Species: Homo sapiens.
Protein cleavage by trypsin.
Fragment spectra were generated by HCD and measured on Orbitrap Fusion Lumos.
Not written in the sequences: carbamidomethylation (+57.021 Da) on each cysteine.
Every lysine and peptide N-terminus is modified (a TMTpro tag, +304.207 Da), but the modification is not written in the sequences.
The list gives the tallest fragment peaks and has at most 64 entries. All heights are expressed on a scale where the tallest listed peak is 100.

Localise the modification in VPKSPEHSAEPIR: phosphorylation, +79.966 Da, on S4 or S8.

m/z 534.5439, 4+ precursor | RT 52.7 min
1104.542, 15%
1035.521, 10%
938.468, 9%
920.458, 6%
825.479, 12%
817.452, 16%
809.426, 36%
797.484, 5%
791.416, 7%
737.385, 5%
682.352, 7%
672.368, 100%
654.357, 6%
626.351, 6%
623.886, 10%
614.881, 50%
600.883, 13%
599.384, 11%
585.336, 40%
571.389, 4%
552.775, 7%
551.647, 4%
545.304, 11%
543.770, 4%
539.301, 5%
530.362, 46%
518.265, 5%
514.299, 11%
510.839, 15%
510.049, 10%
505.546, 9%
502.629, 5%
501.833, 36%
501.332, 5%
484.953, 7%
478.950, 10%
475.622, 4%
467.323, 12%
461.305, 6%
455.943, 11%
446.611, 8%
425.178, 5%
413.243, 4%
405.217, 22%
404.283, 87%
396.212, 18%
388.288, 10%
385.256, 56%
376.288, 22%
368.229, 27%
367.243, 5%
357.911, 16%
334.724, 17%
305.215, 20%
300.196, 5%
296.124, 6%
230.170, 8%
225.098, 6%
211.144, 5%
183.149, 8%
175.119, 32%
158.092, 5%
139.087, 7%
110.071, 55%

On the basis of y7 2+ at 405.217, y6 at 672.368 and y7 at 809.426, the site that fits is S4, not S8. The site is S4: VPKS(ph)PEHSAEPIR.

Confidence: very strong
Explained peaks:
110.071,imm H
158.092,y1-NH3
175.119,y1
183.149,internal PI-CO
211.144,internal PI
225.098,internal HS
305.215,intact tag
367.243,y3-H2O
368.229,y3-NH3
376.288,a1
385.256,y3
396.212,y7-H2O 2+
404.283,b1
405.217,y7 2+
425.178,internal EHSA
467.323,b3 2+
501.332,b2
501.833,b4-H3PO4 2+
510.049,prec-H3PO4 4+
514.299,y4
518.265,y9 2+
530.362,internal PK
552.775,y10-H3PO4 2+
585.336,y5
614.881,b6-H3PO4 2+
654.357,b12 3+
672.368,y6
791.416,y7-H2O
809.426,y7
817.452,y12-H3PO4 2+
920.458,y8-H2O
938.468,y8
1035.521,y9
1104.542,y10-H3PO4